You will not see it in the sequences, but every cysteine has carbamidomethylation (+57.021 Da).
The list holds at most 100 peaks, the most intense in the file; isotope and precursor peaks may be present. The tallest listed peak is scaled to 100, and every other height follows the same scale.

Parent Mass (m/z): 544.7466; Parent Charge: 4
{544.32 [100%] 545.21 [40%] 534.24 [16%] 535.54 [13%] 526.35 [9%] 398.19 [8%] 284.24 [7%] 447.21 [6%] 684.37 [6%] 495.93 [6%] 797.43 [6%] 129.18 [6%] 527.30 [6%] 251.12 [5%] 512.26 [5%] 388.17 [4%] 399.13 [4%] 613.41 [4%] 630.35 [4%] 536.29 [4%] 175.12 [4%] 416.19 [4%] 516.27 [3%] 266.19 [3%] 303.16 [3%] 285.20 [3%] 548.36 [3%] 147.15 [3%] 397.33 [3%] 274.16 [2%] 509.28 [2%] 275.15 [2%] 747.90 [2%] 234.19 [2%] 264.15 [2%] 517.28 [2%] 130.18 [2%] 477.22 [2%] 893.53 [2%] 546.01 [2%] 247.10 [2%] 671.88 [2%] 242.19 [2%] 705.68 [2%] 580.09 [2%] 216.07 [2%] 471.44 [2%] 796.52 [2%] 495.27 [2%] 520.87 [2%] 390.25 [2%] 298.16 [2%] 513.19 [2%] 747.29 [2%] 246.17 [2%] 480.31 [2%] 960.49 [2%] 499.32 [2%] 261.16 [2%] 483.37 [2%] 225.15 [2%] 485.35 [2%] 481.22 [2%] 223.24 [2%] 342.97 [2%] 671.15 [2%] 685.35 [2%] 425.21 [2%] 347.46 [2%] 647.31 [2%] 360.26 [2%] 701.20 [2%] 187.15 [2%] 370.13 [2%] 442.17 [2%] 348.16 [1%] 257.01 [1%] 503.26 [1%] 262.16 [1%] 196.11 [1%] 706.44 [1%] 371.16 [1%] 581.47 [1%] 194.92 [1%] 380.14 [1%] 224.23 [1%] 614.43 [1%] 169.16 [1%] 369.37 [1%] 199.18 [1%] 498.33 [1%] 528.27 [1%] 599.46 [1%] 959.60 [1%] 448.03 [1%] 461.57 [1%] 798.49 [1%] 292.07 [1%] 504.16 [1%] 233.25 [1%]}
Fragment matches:
y1: 175.12
y2: 303.16
y3: 390.25
y4: 447.21
y5: 534.24
y6: 647.31
b2: 251.12
b3: 388.17
b9++: 520.87
y5-H2O: 516.27
y6-NH3: 630.35
y4 M+1: 448.03
Best hit: LHHCPGNHSWDSTISGSQR
Certainty: confident, 99%
Also possible: none close
Modified residues: only the fixed ones
Monoisotopic mass: 2174.9664 Da
Error: -4.2 ppm
From protein: Receptor-interacting serine/threonine-protein kinase 2 (RIPK2, O43353)
Position in protein: 385-403
Neutral mass: 2174.957 Da
Order taken from the database: L1-H2, C4-S9, W10-T13

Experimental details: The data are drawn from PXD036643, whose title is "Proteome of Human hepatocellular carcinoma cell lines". Species: Homo sapiens. Recorded for this sample: run type: fraction series; strain: HCCLM3; material: cultured cells; health: hepatocellular carcinoma; medium: DMEM with 10% fetal bovine serum; extract: whole-cell lysate tryptic peptides, high-pH reversed-phase fractionated; fraction: 4. enzyme=trypsin. MS2 spectra: HCD, acquired on Q Exactive HF. The fragment scans are low resolution (about ±0.5 m/z).